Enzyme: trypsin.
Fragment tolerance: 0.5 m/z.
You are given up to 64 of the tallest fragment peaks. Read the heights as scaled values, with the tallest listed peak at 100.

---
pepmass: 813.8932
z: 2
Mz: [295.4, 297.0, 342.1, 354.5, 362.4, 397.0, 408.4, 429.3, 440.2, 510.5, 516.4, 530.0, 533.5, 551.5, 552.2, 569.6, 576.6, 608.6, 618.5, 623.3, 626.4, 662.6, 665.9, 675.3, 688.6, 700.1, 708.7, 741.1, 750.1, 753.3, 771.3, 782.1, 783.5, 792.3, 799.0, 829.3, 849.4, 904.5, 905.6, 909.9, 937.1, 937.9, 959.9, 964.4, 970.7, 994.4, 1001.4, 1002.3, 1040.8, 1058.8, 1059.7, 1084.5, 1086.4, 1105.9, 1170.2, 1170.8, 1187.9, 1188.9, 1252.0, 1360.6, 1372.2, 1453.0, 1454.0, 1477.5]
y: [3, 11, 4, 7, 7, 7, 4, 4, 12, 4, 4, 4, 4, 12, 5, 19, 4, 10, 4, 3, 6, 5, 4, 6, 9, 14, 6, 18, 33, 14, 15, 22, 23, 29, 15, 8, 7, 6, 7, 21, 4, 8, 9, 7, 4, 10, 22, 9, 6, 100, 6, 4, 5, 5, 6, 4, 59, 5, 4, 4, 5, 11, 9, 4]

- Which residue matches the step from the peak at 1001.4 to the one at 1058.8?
  For a gap of 57.4, the match is glycine (G), with residue mass 57.0.

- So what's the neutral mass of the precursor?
  Multiplying (m/z − 1.00728) by 2 gives a neutral mass of 1625.772 Da.

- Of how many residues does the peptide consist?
  The peptide is 16 residues long.

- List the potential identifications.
  AGPAE(me)EGPSGPM(ox)EVLR 85% / other 15%

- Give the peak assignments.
  516.4: y4
1001.4: y9
1058.8: y10
530.0: y10 2+
1187.9: y11
750.1: y14 2+
440.2: b5
569.6: b6
626.4: b7
1453.0: b15
1040.8: y10-H2O
1170.8: y11-NH3
741.1: y14-H2O 2+
551.5: b6-H2O
608.6: b7-H2O
1002.3: y9 iso1
1059.7: y10 iso1
1188.9: y11 iso1
1454.0: b15 iso1